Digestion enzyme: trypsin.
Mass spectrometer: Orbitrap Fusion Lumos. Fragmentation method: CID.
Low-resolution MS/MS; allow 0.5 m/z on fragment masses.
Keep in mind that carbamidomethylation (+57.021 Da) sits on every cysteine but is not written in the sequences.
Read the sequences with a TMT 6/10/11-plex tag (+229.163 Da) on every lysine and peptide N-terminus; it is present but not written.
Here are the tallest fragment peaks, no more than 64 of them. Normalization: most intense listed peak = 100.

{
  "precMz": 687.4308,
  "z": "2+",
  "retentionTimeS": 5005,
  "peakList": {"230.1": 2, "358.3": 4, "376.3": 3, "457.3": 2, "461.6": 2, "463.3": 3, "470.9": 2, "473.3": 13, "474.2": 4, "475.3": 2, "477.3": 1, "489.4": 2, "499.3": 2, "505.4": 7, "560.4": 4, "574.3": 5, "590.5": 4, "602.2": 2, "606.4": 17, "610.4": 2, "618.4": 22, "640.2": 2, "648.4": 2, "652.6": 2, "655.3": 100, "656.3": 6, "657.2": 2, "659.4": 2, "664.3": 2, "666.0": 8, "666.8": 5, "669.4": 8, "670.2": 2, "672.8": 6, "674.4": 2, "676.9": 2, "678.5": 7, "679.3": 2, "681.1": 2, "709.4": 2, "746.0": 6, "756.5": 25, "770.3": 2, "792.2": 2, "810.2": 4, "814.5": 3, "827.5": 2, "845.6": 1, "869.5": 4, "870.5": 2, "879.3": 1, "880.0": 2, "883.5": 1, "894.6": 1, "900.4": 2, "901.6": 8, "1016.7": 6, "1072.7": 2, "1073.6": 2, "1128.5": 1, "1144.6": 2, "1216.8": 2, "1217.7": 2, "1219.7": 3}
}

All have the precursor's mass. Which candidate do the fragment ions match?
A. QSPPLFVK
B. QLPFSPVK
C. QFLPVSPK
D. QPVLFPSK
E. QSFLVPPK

C - QFLPVSPK. b and y ions matched: 4 for A, 6 for B, 12 for C, 6 for D and 6 for E.

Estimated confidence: 99%
Fragment annotation:
376.3 y1
473.3 y2
474.2 y2 13C
505.4 b2
560.4 y3
590.5 a3
618.4 b3
678.5 precursor-18^2+
756.5 y5
814.5 b5
869.5 y6
870.5 y6 13C
901.6 b6
1016.7 y7